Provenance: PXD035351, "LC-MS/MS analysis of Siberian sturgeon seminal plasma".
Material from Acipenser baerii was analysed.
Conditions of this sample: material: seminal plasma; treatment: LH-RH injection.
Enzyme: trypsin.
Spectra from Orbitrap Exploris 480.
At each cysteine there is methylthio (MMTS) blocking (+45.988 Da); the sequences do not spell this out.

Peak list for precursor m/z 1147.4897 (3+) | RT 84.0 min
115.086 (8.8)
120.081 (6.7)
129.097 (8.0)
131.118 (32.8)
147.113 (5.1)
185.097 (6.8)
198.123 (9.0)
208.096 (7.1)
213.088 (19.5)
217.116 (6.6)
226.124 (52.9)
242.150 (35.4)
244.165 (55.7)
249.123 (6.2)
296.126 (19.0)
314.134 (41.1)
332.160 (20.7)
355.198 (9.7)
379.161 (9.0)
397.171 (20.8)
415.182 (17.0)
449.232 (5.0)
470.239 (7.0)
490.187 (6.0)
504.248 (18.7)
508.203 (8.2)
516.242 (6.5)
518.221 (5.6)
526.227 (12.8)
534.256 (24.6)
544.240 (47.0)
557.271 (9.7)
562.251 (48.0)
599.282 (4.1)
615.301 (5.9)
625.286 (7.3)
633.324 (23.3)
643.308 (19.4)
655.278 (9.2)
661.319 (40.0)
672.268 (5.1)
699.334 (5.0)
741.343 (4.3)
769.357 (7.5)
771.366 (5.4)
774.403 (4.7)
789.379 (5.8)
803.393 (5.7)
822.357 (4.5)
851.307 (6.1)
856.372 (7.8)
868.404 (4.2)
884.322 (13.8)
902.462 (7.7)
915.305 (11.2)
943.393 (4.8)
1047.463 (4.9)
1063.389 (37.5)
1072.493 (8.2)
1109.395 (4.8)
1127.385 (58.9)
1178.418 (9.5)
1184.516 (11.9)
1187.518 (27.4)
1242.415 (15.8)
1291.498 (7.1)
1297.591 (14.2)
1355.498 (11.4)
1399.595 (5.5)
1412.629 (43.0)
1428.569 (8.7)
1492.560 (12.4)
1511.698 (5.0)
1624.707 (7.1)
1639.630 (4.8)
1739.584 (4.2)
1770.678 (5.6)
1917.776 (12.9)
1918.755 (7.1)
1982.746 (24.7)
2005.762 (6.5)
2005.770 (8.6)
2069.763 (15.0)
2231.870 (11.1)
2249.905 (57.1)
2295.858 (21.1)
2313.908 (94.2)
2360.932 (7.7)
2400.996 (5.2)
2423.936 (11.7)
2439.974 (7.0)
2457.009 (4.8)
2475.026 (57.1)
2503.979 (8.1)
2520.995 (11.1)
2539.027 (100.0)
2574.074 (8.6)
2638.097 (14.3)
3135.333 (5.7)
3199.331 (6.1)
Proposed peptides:
  IQPDTTFVPQPFSPDMFHLDPDM(+15.99)CDMEPK - firm, 98%
Modifications: oxidation on M23; Monoisotopic mass: 3439.4579 Da; Precursor error: -3.1 ppm; Bonds covered: 16 of 28; From protein: Serum albumin 2 (EOD39_11471, A0A662YVA5)
Matched peaks:
Imm-F 120.081
y1 147.113
b2 242.150
y2 244.165
internal-PDT-H2O 296.126
internal-PDT 314.134
internal-PFS 332.160
y3-H2O 355.198
internal-PDTT 415.182
internal-PQPF 470.239
y4 504.248
internal-PFSPD 544.240
internal-PQPFS 557.271
internal-PDTTF 562.251
internal-PDTTFV 661.319
internal-PDMFHL 741.343
b7 803.393
y7-CH4SO 851.307
b8 902.462
y7 915.305
y9-CH4SO 1063.389
y9 1127.385
y10-CH4SO 1178.418
y10 1242.415
y11-CH4SO 1291.498
y11 1355.498
y12 1492.560
y13 1639.630
y14 1770.678
y16-CH4SO 1918.755
y16 1982.746
y17-CH4SO 2005.770
y17 2069.763
y19-CH4SO 2249.905
y19 2313.908
y20-H2O 2423.936
y21-CH4SO 2475.026
y21-H2O 2520.995
y21 2539.027
y22-CH4SO 2574.074
y22 2638.097
y27-CH4SO 3135.333
y27 3199.331